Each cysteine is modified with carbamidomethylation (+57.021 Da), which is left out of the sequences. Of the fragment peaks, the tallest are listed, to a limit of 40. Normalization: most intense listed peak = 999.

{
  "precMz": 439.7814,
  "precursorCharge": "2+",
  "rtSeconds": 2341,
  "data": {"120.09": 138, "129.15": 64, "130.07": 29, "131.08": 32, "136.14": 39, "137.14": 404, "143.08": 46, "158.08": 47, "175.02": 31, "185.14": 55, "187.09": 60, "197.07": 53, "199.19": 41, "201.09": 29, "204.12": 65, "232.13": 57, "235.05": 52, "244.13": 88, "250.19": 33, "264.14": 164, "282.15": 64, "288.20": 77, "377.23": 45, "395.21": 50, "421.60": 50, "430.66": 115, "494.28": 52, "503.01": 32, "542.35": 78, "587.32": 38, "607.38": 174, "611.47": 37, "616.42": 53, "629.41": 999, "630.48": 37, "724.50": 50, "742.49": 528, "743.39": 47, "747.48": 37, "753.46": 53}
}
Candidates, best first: {"K[+8.0142]LSFLPR[+10.0083]": "99%"}
Molecular formula: C29[13C]12H69N5[15N]6O9
Calculated mass: 877.5504 Da
Precursor mass error: -2.5 ppm
Backbone bonds with an ion: 6 of 6
Source protein: Ribosome biogenesis protein BOP1 (BOP1, Q14137)
Residues: 339-345
Assignments: 185.14 (y1), 282.15 (y2), 395.21 (y3), 542.35 (y4), 629.41 (y5), 742.49 (y6), 250.19 (b2), 264.14 (y2-H2O), 377.23 (y3-H2O), 611.47 (y5-H2O), 724.50 (y6-H2O), 232.13 (b2-H2O), 430.66 (parent-H2O++), 120.09 (immonium F), 630.48 (y5 13C), 743.39 (y6 13C)

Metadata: The sample derives from Homo sapiens. Sample details: strain: HEK293 Flp-In T-REx; material: whole cell lysate; medium: SILAC DMEM high glucose with 10% dialyzed FBS; time: 72 h after siRNA transfection; silac mix: TRABD siRNA versus non-targeting siRNA. Digestion enzyme: trypsin. Instrument: Orbitrap Ascend; fragmentation: HCD. Fragment m/z values are accurate only to about 0.5.